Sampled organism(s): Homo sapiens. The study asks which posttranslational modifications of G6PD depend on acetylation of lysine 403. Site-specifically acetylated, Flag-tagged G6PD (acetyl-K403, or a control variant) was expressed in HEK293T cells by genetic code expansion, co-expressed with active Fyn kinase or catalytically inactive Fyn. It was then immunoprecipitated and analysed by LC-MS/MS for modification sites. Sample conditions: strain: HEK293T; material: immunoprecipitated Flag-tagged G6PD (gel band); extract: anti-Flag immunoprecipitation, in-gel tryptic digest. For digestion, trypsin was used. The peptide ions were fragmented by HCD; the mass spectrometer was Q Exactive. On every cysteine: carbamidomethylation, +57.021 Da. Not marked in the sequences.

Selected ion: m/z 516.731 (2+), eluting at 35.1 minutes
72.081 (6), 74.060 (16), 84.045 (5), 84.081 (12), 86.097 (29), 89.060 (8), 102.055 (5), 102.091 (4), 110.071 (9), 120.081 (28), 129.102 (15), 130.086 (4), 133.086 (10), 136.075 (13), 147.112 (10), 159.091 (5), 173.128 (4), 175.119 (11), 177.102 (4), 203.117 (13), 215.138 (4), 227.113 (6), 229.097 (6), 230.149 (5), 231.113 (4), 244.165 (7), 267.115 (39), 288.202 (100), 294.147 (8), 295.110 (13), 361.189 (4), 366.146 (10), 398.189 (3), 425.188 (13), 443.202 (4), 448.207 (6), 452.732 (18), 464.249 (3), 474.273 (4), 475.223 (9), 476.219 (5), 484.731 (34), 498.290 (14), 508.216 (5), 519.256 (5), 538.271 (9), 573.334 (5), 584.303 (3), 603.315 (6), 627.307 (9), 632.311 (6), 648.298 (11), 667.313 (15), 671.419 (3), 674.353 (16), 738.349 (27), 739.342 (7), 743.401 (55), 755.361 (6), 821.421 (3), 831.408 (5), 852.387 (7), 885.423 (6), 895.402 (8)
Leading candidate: M[+15.9949]FAEIMM[+15.9949]K
Confidence: probable
Mods: oxidation on M1 and oxidation on M7
Theoretical neutral mass: 1031.4490 Da
Bond coverage: 7 of 7
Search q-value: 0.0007
Precursor neutral mass: 1031.447 Da
Interpreted peaks:
72.081 6 unknown
74.060 16 unknown
84.045 5 immonium E-18
84.081 12 immonium K-17
86.097 29 immonium L/I
89.060 8 unknown
102.055 5 immonium E
102.091 4 unknown
110.071 9 unknown
120.081 28 immonium F
129.102 15 y1-18
130.086 4 y1-17
133.086 10 unknown
136.075 13 unknown
147.112 10 y1
159.091 5 unknown
173.128 4 unknown
175.119 11 unknown
177.102 4 unknown
203.117 13 unknown
215.138 4 unknown
227.113 6 unknown
229.097 6 unknown
230.149 5 y2-64
231.113 4 b2-64
244.165 7 unknown
267.115 39 a2
288.202 100 unknown
294.147 8 y2
295.110 13 b2
361.189 4 y3-64
366.146 10 b3
398.189 3 unknown
425.188 13 y3
443.202 4 unknown
448.207 6 unknown
452.732 18 unknown
464.249 3 unknown
474.273 4 y4-64
475.223 9 unknown
476.219 5 unknown
484.731 34 prec-64^2+
498.290 14 unknown
508.216 5 prec-17^2+
519.256 5 unknown
538.271 9 y4
573.334 5 unknown
584.303 3 unknown
603.315 6 y5-64
627.307 9 unknown
632.311 6 unknown
648.298 11 unknown
667.313 15 y5
671.419 3 unknown
674.353 16 y6-64
738.349 27 y6
739.342 7 unknown
743.401 55 unknown
755.361 6 unknown
821.421 3 y7-64
831.408 5 unknown
852.387 7 unknown
885.423 6 y7
895.402 8 unknown